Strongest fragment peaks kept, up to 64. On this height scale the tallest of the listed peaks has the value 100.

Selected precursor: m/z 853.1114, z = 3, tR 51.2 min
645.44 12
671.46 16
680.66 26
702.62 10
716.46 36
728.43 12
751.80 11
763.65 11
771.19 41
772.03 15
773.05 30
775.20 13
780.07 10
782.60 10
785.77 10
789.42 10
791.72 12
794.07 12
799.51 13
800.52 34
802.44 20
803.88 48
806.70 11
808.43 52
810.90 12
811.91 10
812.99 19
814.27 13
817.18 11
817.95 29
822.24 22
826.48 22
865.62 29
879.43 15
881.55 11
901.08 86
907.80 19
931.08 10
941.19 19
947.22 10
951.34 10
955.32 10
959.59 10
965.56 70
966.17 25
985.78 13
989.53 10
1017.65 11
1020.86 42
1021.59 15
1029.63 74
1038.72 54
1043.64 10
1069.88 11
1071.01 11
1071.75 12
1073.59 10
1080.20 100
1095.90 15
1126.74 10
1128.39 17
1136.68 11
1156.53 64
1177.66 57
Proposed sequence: VGELTQEANALAAGH[Carbamidomethyl]PAQAPAINTR
ID confidence: 65%
Fragment annotation:
1080.20  y21^2+
901.08  y18^2+
1029.63  y20^2+
965.56  y19^2+
1038.72  y10
808.43  y16^2+
716.46  y14^2+
773.05  y15^2+
865.62  y17^2+
671.46  y6
645.44  y12^2+
1136.68  y22^2+

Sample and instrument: The study's record names Mus musculus and Rattus norvegicus. Sample conditions: material: brain membrane fraction; treatment: affinity purification with anti-RTN4R; method: Orbitrap Elite, CID top10. Digestion enzyme: trypsin. MS2 resolution: low (0.5 m/z tolerance).